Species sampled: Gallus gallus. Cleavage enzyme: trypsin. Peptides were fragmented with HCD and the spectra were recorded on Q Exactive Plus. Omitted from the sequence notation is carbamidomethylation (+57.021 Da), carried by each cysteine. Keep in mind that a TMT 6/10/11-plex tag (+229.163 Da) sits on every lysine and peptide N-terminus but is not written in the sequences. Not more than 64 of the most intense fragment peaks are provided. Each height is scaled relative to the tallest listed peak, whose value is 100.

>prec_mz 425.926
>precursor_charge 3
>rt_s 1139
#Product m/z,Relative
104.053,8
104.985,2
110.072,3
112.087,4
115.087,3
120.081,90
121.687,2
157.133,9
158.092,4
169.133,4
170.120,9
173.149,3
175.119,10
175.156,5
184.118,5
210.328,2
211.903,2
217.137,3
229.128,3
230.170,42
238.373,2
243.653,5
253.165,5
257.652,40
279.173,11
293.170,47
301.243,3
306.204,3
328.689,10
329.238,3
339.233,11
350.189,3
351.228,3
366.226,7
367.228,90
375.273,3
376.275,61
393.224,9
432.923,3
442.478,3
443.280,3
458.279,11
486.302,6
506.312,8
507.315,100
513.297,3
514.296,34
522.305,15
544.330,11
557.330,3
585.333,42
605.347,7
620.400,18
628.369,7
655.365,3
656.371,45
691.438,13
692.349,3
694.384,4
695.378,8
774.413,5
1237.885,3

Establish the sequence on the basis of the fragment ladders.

Charge 3+ and m/z 425.926 put the neutral mass of the precursor at 1274.756 Da.

y-ion series, C-terminus onward, starting at 19.018 (water plus a proton):
y1 376.275: +357.257 = K(+229.16)
y2 507.315: +131.040 = M
y3 620.400: +113.085 = L/I
y4 691.438: +71.038 = A
Step from the last y ion to MH+: 584.33 = an open gap

b-ion series, N-terminus onward, starting at 1.007 (a proton):
b1 367.228: +366.221 = H with the terminal +229.16
b2 514.296: +147.068 = F
b3 585.333: +71.037 = A
b4 656.371: +71.038 = A
How far from the last b ion to MH+ minus water? 601.38 = an open gap

For the matched peptide, HFAAIMK, the calculated mass is 1274.757 Da. The mass differences alone cannot distinguish L from I.

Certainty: secure
Peak assignments:
376.275  y(1)
507.315  y(2)
620.400  y(3)
691.438  y(4)
367.228  b(1)
184.118  b(1)^2
514.296  b(2)
257.652  b(2)^2
585.333  b(3)
293.170  b(3)^2
656.371  b(4)
328.689  b(4)^2
339.233  a(1)
486.302  a(2)
104.053  imm(M)
110.072  imm(H)
120.081  imm(F)
230.170  cleaved tag